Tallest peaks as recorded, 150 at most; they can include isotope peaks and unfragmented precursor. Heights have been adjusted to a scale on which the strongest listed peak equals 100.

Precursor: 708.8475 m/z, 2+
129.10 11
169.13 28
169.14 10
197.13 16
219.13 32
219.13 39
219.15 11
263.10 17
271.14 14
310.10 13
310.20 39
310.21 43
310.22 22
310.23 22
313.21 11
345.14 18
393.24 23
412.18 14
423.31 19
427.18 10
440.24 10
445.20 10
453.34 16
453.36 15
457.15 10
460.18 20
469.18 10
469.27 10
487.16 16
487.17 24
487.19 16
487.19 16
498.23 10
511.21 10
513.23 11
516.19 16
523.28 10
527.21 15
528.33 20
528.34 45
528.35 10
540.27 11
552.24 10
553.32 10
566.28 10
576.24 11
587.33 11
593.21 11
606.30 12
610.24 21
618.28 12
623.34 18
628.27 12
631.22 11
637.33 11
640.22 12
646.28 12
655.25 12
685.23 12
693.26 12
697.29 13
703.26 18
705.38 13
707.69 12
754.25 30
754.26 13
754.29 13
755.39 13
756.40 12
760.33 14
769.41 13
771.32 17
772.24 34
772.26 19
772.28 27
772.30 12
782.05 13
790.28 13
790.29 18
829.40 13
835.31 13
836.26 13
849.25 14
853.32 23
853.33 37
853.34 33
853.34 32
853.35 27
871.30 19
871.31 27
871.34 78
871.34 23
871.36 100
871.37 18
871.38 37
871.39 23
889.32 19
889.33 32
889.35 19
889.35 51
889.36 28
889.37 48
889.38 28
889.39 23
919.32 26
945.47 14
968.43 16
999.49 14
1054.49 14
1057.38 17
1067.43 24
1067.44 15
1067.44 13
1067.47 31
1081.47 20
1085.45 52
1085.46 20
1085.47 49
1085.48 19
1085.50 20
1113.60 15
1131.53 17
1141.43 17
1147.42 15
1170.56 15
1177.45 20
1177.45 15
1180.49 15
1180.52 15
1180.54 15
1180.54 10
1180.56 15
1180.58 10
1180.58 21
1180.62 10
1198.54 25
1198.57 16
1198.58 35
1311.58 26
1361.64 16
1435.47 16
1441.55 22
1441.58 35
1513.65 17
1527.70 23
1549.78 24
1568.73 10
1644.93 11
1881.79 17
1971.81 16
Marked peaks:
m/z 889.35: b9
m/z 1085.47: b11
m/z 528.34: y5
m/z 219.13: y2
m/z 1067.47: b11-H2O
m/z 772.28: b8-H2O
m/z 871.34: b9-H2O
m/z 460.18: b4
m/z 703.26: b7
m/z 345.14: b3
m/z 790.29: b8
m/z 1198.57: b12
m/z 1180.54: b12-H2O
Best hit: DQTDEGGSVPVIIS
Conf.: firm
Modifications: none
Precursor error: +1.7 ppm
From protein: Semaphorin-4B (SEMA4B, Q9NPR2)
Protein positions: 681-694
Protein's organism: Homo sapiens
Observed mass: 1415.680 Da
Residues the ladder does not order: D1-T3, E5-G7, P10-V11, I13-S14

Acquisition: The material is from Homo sapiens. Experimental condition: run type: fraction series; strain: IHW09090; material: HLA-homozygous B lymphoblastoid cells; medium: RPMI with 15% fetal bovine serum and sodium pyruvate; extract: HLA-DQ-bound peptides (SPVL3 antibody affinity eluate); fraction: RP-HPLC fraction 20. Protease: none. For these measurements the instrument was TripleTOF 5600.